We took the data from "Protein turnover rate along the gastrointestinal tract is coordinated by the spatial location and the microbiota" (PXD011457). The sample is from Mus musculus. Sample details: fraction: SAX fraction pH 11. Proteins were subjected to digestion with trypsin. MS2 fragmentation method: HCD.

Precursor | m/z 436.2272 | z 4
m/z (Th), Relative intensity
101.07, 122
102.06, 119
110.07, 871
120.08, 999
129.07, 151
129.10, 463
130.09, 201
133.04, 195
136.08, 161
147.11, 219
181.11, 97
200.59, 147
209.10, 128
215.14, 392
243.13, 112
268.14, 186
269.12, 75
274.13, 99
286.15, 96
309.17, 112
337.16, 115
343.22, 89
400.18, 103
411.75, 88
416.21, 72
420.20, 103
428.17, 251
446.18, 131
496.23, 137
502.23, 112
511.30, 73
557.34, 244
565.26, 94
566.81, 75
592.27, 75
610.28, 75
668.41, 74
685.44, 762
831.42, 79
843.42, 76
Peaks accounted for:
147.11 → y1
685.44 → y6
343.22 → y6²⁺
411.75 → y7²⁺
511.30 → y10²⁺
286.15 → b2
446.18 → b3
129.10 → y1-H2O
130.09 → y1-NH3
668.41 → y6-NH3
566.81 → y11-NH3²⁺
268.14 → b2-H2O
269.12 → b2-NH3
428.17 → b3-H2O
102.06 → a1
129.07 → int(GA)
181.11 → int(AH-CO)
209.10 → int(AH)
337.16 → int(GAAH)
592.27 → int(RC(+57.02)FQ)
101.07 → Q immonium
110.07 → H immonium
120.08 → F immonium
133.04 → C(cam) immonium
Match: ERC(+57.02)FQGAAHPVRVSK
Conf.: highly likely, 90%
PTMs: carbamidomethylation on C3 | Chemical formula: C74H120N26O21S | Calculated mass: 1740.8842 Da | Matched intensity: 73% | Observed mass: 1740.880 Da | Stretches of unproven order: E1-R2, F4-Q5, G6-A8, P10-S14